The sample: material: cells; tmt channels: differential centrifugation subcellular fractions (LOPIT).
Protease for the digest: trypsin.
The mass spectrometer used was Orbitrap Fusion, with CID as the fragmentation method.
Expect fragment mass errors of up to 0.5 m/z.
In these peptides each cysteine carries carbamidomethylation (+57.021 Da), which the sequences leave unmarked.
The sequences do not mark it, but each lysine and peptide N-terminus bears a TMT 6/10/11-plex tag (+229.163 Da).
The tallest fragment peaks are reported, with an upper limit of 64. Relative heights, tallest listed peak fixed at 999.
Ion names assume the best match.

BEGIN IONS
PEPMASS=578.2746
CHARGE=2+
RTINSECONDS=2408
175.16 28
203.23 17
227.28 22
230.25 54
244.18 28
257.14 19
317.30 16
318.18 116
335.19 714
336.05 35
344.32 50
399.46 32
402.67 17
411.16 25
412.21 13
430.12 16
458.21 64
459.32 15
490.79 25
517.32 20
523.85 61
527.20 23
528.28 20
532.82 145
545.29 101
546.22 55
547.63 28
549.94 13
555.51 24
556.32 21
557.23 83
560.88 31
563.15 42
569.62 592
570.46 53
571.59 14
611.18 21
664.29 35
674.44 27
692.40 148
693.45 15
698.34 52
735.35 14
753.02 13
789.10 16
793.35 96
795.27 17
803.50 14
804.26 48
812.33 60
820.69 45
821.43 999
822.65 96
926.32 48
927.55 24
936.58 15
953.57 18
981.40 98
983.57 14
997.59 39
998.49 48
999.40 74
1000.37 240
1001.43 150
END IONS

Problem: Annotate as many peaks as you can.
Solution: y1 175.16, y2-17 318.18, y2 335.19, b1 344.32, b2 458.21, b2 isotope 459.32, b3-18 527.20, b3 545.29, p-18^2+ 569.62, b4-18 674.44, b4 692.40, b4 isotope 693.45, y5 698.34, a5 793.35, y6 812.33, b5 821.43, b6 981.40

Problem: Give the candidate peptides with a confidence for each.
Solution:
- NNSFECR | firm

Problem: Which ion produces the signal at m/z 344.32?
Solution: Identity of m/z 344.32: b1 - the first residue (N), charge 1+.

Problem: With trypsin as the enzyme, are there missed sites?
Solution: No site was missed.

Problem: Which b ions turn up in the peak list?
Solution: b1, b2, b3, b4, b5 and b6.